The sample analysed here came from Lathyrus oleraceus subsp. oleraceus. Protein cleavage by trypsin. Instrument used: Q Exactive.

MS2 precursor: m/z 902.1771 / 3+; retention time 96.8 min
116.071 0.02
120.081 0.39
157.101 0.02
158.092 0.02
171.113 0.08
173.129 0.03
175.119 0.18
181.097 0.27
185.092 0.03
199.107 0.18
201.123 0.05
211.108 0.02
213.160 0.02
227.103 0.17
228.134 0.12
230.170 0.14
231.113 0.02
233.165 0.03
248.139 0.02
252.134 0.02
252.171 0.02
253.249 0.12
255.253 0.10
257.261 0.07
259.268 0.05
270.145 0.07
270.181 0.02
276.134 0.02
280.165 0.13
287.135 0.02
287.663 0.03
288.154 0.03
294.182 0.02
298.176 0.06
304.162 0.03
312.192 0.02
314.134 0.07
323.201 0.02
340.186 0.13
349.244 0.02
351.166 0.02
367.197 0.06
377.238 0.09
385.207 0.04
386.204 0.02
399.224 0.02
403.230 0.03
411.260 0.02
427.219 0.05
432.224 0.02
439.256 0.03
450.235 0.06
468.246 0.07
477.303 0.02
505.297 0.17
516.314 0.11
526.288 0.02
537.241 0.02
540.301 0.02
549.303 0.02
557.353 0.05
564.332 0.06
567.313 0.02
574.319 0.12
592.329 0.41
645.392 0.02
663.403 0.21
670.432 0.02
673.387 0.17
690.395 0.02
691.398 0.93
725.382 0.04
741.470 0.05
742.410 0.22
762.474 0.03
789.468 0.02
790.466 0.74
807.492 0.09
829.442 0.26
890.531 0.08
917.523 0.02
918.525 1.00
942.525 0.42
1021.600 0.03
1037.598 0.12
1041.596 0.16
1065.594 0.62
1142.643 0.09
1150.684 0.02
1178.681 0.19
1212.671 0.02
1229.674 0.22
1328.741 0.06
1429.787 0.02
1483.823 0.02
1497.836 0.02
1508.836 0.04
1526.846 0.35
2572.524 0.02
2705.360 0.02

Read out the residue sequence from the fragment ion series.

Since the precursor at m/z 902.1771 has charge 3+, its neutral mass is 2703.509 Da.

y ladder (C-terminus first), start = water + proton (19.018):
y1 175.119: +156.101 = R
y2 304.162: +129.043 = E
y3 403.230: +99.068 = V
y4 516.314: +113.084 = L/I
y6 742.410: +226.096 = a gap (could be E + P, in either order)
y7 829.442: +87.032 = S
y8 942.525: +113.083 = L/I
y9 1041.596: +99.071 = V
y10 1142.643: +101.047 = T
y11 1229.674: +87.031 = S
y12 1328.741: +99.067 = V
y13 1429.787: +101.046 = T
y14 1526.846: +97.059 = P
Intact peptide (MH+) less the final y ion: 1177.67 = a gap, left open

b ladder, starting at 1.007 for a proton, read from the N-terminus:
b1 377.238: +376.231 = F with the terminal +229.16
b2 505.297: +128.059 = Q
b3 592.329: +87.032 = S
b4 691.398: +99.069 = V
b5 790.466: +99.068 = V
b6 918.525: +128.059 = Q
b7 1065.594: +147.069 = F
b8 1178.681: +113.087 = L/I

Result: [TMT6plex]-FQSVVQFLPTVSTVLS<226.096>LVER, incomplete where a mass is shown. L = Leu or Ile.

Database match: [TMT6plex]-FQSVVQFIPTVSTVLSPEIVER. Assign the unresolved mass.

226.096 Da is PE, whose residues add up to 226.095.
Total: 2703.505 Da calculated, 2703.509 Da from the precursor.

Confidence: 99%
Assignments: 175.119: y1 | 304.162: y2 | 403.230: y3 | 516.314: y4 | 742.410: y6 | 829.442: y7 | 942.525: y8 | 1041.596: y9 | 1142.643: y10 | 1229.674: y11 | 1328.741: y12 | 1429.787: y13 | 1526.846: y14 | 377.238: b1 | 505.297: b2 | 592.329: b3 | 691.398: b4 | 790.466: b5 | 918.525: b6 | 1065.594: b7 | 1178.681: b8 | 158.092: y1-NH3 | 287.135: y2-NH3 | 386.204: y3-NH3 | 725.382: y6-NH3 | 1508.836: y14-H2O | 574.319: b3-H2O | 673.387: b4-H2O | 349.244: a1 | 477.303: a2 | 564.332: a3 | 663.403: a4 | 762.474: a5 | 890.531: a6 | 1037.598: a7 | 1150.684: a8 | 171.113: int. PT-CO | 173.129: int. TV-CO | 181.097: int. PT-H2O | 185.092: int. SP | 199.107: int. PT | 201.123: int. TV | 213.160: int. VL | 227.103: int. PE | 228.134: int. VQ | 248.139: int. QF-CO | 270.145: int. TVS-H2O | 276.134: int. QF | 280.165: int. PTV-H2O | 288.154: int. TVS | 294.182: int. IPT-H2O | 298.176: int. PTV | 312.192: int. IPT | 314.134: int. SPE | 340.186: int. PEI | 385.207: int. PTVS | 411.260: int. IPTV | 427.219: int. LSPE | 439.256: int. PEIV | 120.081: Imm-F | 230.170: intact tag